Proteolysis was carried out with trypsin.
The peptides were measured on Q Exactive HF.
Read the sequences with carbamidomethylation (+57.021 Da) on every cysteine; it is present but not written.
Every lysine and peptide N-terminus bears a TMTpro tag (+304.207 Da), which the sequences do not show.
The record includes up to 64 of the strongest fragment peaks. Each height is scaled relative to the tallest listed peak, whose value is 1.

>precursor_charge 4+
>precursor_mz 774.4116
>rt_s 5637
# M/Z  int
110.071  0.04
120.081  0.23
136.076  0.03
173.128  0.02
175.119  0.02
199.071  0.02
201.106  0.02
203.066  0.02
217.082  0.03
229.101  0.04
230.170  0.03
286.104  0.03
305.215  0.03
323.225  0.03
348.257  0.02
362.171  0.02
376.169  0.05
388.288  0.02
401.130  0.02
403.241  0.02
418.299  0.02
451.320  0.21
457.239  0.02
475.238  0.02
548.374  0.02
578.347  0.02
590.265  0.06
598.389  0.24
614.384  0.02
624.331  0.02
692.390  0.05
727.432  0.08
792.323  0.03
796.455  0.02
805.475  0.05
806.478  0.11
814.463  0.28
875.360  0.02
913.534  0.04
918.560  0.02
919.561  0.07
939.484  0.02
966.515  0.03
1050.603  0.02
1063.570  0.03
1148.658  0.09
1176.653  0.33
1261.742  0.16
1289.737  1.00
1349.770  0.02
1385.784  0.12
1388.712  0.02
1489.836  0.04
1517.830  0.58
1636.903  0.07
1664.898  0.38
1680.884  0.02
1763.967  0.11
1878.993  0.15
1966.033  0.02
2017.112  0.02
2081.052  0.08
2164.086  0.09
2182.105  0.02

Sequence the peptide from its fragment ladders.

The neutral mass of the precursor (m/z 774.4116, 4+) is 3093.617 Da.

y ladder, read from the C-terminal end, beginning with water plus a proton (19.018):
y1 451.320: +432.302 = K(+304.21)
y2 598.389: +147.069 = F
y3 727.432: +129.043 = E
y4 814.463: +87.031 = S
y5 913.534: +99.071 = V
Remainder from the last y ion to MH+: 2181.09 = a gap, left open

b ladder, starting at 1.007 for a proton, read from the N-terminus:
b(n) 806.478: +805.471 = a gap, left open
b(n) 966.515: +160.037 = C(+57.02)
b(n) 1063.570: +97.055 = P
b(n) 1176.653: +113.083 = L/I
b(n) 1289.737: +113.084 = L/I
b(n) 1517.830: +228.093 = possibly D + L/I, or E + V, or M + P, or N + N
b(n) 1664.898: +147.068 = F
b(n) 1763.967: +99.069 = V
b(n) 1878.993: +115.026 = D
b(n) 1966.033: +87.040 = S
b(n) 2081.052: +115.019 = D
b(n) 2182.105: +101.053 = T

What the steps support is (805.471 Da)CPLL(228.093 Da)FVDSDTVSEFK; they leave the rest open. Each L may be isoleucine.

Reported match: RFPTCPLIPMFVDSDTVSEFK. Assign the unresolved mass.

Gap 805.471 -> (tmtpro)-RFPT (805.477)
Gap 228.093 -> PM (228.093)
Peptide mass: 3093.616 Da (calculated).

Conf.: firm
What each peak is: F immonium at 120.081, DT-H2O internal at 199.071, PM-CO internal at 201.106, DS internal at 203.066, DT internal at 217.082, PM internal at 229.101, cleaved tag at 305.215, FVD internal at 362.171, PMF internal at 376.169, y1 at 451.320, PMFV internal at 475.238, PMFVD internal at 590.265, y2 at 598.389, y3 at 727.432, y4-H2O at 796.455, b4 at 806.478, y4 at 814.463, y5 at 913.534, b5 at 966.515, b6 at 1063.570, a7 at 1148.658, b7 at 1176.653, a8 at 1261.742, b8 at 1289.737, a10 at 1489.836, b10 at 1517.830, a11 at 1636.903, b11 at 1664.898, b12 at 1763.967, b13 at 1878.993, b14 at 1966.033, b15 at 2081.052, b16-H2O at 2164.086, b16 at 2182.105